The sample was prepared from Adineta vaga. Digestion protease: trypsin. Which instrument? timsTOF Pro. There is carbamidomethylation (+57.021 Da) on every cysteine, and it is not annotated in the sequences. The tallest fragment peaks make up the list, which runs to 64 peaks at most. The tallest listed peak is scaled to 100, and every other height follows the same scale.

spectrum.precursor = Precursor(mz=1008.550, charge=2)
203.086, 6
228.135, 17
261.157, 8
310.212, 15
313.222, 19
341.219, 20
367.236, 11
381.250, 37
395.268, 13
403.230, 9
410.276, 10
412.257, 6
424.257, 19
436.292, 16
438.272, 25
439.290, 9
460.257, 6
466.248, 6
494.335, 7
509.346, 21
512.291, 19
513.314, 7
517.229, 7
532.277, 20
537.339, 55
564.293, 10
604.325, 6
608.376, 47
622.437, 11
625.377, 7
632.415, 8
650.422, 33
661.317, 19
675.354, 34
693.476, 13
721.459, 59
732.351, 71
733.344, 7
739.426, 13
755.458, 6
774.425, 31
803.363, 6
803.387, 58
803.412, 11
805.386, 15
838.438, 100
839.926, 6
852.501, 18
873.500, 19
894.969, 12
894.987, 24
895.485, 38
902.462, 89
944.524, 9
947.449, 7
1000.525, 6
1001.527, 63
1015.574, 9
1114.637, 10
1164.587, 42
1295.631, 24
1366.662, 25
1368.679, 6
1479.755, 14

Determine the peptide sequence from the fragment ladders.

The precursor has m/z 1008.550 and charge 2+, which gives a neutral mass of 2015.085 Da.

Starting from water plus a proton (19.018), the y series reads from the C-terminus:
y? 403.230: +384.212 = a gap (residues unknown)
y? 532.277: +129.047 = E
y? 661.317: +129.040 = E
y? 732.351: +71.034 = A
y? 803.387: +71.036 = A
y? 902.462: +99.075 = V
y? 1001.527: +99.065 = V
y? 1164.587: +163.060 = Y
y? 1295.631: +131.044 = M
y? 1366.662: +71.031 = A
y? 1479.755: +113.093 = L/I
Remaining mass between the last y ion and MH+: 536.34 = a gap (residues unknown)

b ladder (N-terminus first), start = proton (1.007):
b? 228.135: +227.128 = a gap that may be A + R, or L/I + N, or Q + V (this step gives no order)
b? 341.219: +113.084 = L/I
b? 438.272: +97.053 = P
b? 537.339: +99.067 = V
b? 650.422: +113.083 = L/I
b? 721.459: +71.037 = A
b? 852.501: +131.042 = M
b? 1015.574: +163.073 = Y
b? 1114.637: +99.063 = V

These singly charged ions give only part of the sequence: (227.128 Da)LPVLAMYVVAAEE(384.212 Da). Read L as L or I.

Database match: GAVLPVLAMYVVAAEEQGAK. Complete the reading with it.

227.128: GAV, 227.127 by calculation
384.212: QGAK, 384.212 by calculation
The whole peptide comes to 2015.076 Da, against 2015.085 measured.

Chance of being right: 0.99
Fragment annotation:
  203.086 internal AM
  228.135 b3
  310.212 internal VLP
  313.222 a4
  341.219 b4
  381.250 internal AVLP
  403.230 y4
  410.276 a5
  438.272 b5
  509.346 a6
  512.291 internal PVLAM
  532.277 y5
  537.339 b6
  632.415 b7-H2O
  650.422 b7
  661.317 y6
  675.354 internal PVLAMY
  721.459 b8
  732.351 y7
  803.387 y8
  838.438 y16^2+
  852.501 b9
  894.987 y17^2+
  895.485 y17^2+ 13C
  902.462 y9
  944.524 y18^2+
  1001.527 y10
  1015.574 b10
  1114.637 b11
  1164.587 y11
  1295.631 y12
  1366.662 y13
  1479.755 y14